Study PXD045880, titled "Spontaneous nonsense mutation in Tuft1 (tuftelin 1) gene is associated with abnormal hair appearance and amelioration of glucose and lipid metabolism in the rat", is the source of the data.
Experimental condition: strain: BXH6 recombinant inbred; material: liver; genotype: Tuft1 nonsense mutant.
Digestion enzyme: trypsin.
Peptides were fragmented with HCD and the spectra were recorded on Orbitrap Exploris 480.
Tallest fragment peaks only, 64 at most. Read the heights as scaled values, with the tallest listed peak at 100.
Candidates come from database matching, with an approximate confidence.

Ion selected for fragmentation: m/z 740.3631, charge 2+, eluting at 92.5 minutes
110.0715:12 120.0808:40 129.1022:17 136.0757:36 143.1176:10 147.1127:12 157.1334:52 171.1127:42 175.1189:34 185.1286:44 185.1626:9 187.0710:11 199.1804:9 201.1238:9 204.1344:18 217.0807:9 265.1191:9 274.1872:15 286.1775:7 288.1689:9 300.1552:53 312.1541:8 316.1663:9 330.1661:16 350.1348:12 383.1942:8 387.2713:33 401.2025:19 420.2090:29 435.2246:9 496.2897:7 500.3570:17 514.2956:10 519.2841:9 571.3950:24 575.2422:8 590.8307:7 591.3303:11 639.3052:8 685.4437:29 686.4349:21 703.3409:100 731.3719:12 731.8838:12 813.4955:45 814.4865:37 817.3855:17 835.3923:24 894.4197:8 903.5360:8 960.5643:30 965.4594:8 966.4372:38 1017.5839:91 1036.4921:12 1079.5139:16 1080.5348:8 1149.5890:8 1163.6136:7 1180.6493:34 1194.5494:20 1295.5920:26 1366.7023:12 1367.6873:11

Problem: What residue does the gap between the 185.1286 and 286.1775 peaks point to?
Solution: The peaks are 101.0489 apart, matching threonine (T) with residue mass 101.0477.

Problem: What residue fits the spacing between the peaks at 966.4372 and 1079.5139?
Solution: Gap 113.0767: leucine or isoleucine (L/I), residue mass 113.0841.

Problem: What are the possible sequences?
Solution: ALTDLM[Oxidation]NWVSEGK 0.85; or ALTDLMNW[Oxidation]VSEGK 0.15
Same sequence; the site is what is uncertain.

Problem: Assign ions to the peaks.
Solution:
y1-H2O 129.1022
y1 147.1127
a2 157.1334
b2 185.1286
y2 204.1344
b3 286.1775
internal LTD-H2O 312.1541
internal LTD 330.1661
b4-H2O 383.1942
b4 401.2025
y4 420.2090
y5 519.2841
y8 966.4372
y9 1079.5139
y10 1194.5494
y11 1295.5920